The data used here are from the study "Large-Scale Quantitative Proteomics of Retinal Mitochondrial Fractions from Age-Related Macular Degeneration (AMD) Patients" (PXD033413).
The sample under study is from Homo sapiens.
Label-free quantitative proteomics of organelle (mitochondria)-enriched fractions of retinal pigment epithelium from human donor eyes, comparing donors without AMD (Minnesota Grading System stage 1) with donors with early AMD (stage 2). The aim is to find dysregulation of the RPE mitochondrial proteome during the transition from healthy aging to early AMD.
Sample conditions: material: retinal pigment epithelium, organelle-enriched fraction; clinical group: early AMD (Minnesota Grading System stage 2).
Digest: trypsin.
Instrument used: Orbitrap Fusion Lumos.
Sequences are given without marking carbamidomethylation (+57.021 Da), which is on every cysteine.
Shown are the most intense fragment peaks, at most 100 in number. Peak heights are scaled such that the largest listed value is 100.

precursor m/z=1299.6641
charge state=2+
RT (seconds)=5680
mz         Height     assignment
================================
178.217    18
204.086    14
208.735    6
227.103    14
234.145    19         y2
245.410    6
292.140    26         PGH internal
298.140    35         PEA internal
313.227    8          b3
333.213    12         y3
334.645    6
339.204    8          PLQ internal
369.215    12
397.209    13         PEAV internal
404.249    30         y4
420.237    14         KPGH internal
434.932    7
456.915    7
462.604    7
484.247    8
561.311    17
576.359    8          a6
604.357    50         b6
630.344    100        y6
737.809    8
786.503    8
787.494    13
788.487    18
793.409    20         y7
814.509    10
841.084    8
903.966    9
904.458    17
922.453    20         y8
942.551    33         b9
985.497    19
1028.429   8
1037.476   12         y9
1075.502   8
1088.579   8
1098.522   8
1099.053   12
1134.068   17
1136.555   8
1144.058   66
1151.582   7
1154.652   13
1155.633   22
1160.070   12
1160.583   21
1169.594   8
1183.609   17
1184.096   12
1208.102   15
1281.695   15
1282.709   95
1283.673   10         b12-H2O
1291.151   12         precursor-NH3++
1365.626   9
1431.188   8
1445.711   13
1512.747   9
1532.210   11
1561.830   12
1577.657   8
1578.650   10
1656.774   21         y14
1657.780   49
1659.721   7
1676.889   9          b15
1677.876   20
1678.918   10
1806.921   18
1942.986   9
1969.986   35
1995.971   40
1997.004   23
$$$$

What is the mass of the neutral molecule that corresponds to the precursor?
2597.314 Da, the result of (m/z minus 1.00728) times 2.

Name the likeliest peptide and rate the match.
1. AIKPGHPLQPDFFLDEYPEAVSK: 0.99

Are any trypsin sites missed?
The peptide contains none.

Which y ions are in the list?
y2, y3, y4, y6, y7, y8, y9 and y14.

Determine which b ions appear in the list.
b3, b6, b9 and b15.